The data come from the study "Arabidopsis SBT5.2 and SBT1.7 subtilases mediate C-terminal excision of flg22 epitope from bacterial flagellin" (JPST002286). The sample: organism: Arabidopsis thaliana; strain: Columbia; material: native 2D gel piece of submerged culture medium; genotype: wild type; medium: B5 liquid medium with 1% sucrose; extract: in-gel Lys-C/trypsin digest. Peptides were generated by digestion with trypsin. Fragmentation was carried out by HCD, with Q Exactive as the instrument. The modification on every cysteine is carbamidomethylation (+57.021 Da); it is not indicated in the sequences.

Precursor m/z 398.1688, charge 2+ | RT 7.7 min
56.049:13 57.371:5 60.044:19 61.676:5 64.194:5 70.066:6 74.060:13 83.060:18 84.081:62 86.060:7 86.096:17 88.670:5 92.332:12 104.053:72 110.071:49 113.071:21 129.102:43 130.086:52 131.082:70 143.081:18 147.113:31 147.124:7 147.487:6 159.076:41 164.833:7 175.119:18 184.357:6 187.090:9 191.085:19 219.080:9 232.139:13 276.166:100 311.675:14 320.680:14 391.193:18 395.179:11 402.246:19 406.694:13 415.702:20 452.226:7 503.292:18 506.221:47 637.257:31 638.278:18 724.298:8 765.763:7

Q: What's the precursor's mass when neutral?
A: A neutral mass of 794.323 Da follows from (m/z − 1.00728) × 2.

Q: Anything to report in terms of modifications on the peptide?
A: No, nothing to report.

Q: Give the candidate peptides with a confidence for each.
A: {"ASMDDTR": 0.99}

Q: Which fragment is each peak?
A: immonium S 60.044 | immonium T 74.060 | immonium M 104.053 | a2 131.082 | b2 159.076 | y1 175.119 | y2 276.166 | y3 391.193 | y4 506.221 | y5 637.257 | y6 724.298